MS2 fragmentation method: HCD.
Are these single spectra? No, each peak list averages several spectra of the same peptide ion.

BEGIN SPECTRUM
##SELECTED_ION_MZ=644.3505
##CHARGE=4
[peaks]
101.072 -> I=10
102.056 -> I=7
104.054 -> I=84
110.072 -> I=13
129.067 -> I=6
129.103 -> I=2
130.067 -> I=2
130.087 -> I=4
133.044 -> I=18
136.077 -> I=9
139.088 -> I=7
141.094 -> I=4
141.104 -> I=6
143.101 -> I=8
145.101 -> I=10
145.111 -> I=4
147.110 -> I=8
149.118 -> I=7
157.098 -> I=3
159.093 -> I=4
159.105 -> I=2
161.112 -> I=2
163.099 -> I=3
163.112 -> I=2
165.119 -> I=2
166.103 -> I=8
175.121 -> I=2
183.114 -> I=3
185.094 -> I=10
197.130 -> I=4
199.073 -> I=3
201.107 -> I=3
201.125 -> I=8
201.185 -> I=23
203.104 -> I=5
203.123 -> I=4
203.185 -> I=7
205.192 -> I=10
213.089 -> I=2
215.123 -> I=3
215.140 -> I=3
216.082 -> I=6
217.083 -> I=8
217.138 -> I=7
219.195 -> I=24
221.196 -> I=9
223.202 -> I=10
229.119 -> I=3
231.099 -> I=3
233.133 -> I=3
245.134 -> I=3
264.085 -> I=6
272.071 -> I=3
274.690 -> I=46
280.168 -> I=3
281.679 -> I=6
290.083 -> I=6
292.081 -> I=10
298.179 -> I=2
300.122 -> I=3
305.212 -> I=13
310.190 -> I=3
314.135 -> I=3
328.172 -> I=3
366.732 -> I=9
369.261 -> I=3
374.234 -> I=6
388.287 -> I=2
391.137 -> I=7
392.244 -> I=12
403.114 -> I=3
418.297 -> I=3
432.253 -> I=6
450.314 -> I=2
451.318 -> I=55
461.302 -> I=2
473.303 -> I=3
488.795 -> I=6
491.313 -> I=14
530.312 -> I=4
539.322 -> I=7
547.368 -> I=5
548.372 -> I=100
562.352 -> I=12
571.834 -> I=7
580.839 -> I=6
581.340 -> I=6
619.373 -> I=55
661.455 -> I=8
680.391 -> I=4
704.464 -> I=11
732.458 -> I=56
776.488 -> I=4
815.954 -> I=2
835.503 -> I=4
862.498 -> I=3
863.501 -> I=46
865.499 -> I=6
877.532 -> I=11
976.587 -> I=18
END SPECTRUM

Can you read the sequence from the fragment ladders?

The precursor ion at m/z 644.3505 carries charge 4+, so its neutral mass is 2573.373 Da.

Stepping through the y ions from the C-terminus, beginning from water plus a proton (19.018):
y1 451.318: +432.300 = K(+304.21)
y2 548.372: +97.054 = P
y3 661.455: +113.083 = L/I
y4 776.488: +115.033 = D
y5 877.532: +101.044 = T
MH+ exceeds the last y ion by 1696.85, corresponding to a gap, left open

b ladder, starting at 1.007 for a proton, read from the N-terminus:
b1 392.244: +391.237 = S with the terminal +304.21
b2 491.313: +99.069 = V
b3 562.352: +71.039 = A
b4 619.373: +57.021 = G
b5 732.458: +113.085 = L/I
b6 863.501: +131.043 = M
b7 976.587: +113.086 = L/I

Between the cleavages of b 976.587 and y 877.532, by the precursor mass: 721.27 = a gap, left open

So far the sequence reads (itraq8)-SVAGLML<gap 721.27>TDLPK(itraq8), with masses in place of the unread parts. L stands for leucine or isoleucine, which have the same mass.

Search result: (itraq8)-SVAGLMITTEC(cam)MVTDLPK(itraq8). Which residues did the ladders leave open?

721.27 Da is TTEC(cam)MV, whose residues add up to 721.277.
Calculated mass 2573.373 Da; observed 2573.373 Da.

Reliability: very strong, 99%
Annotation: 101.072 = internal-AG-28 | 102.056 = imm. E | 104.054 = imm. M | 129.067 = internal-AG | 133.044 = imm. C(cam) | 183.114 = internal-VT-18 | 185.094 = internal-TT-18 | 197.130 = internal-IT-18 | 199.073 = internal-TD-18 | 201.125 = internal-VT | 203.104 = internal-TT | 213.089 = internal-TE-18 | 215.140 = internal-IT | 217.083 = internal-TD | 217.138 = internal-LM-28 | 229.119 = internal-DL | 231.099 = internal-TE | 245.134 = internal-LM | 264.085 = internal-C(cam)M-28 | 272.071 = internal-EC(cam)-18 | 274.690 = y2^2+ | 290.083 = internal-EC(cam) | 292.081 = internal-C(cam)M | 305.212 = whole tag | 392.244 = b1 | 451.318 = y1 | 473.303 = b2-18 | 491.313 = b2 | 548.372 = y2 | 562.352 = b3 | 619.373 = b4 | 661.455 = y3 | 704.464 = a5 | 732.458 = b5 | 776.488 = y4 | 835.503 = a6 | 863.501 = b6 | 877.532 = y5 | 976.587 = b7